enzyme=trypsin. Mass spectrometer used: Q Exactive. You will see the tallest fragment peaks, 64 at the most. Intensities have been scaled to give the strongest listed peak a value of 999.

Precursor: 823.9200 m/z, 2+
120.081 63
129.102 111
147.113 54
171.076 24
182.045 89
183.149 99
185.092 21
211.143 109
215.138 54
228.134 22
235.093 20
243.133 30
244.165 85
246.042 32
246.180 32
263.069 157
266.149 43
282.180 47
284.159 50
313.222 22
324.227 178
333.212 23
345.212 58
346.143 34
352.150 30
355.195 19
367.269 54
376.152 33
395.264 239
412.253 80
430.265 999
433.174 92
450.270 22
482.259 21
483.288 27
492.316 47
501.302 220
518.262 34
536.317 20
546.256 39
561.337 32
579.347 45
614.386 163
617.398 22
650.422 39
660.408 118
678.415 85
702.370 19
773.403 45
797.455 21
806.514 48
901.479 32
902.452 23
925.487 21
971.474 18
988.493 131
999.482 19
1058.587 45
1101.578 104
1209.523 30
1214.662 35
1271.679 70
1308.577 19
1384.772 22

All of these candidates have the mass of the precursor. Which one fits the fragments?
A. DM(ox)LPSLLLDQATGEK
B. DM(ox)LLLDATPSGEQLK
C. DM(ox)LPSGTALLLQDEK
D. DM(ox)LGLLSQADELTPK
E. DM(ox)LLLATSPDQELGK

Option D: DM(ox)LGLLSQADELTPK.

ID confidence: very high
Identified fragments:
129.102 → y1-H2O+
147.113 → y1+
244.165 → y2+
263.069 → b2+
345.212 → y3+
376.152 → b3+
433.174 → b4+
482.259 → b5-CH4SO+
518.262 → a5+
546.256 → b5+
702.370 → y6+
773.403 → y7+
971.474 → y9-NH3+
988.493 → y9+
1101.578 → y10+
1214.662 → y11+
1271.679 → y12+
1384.772 → y13+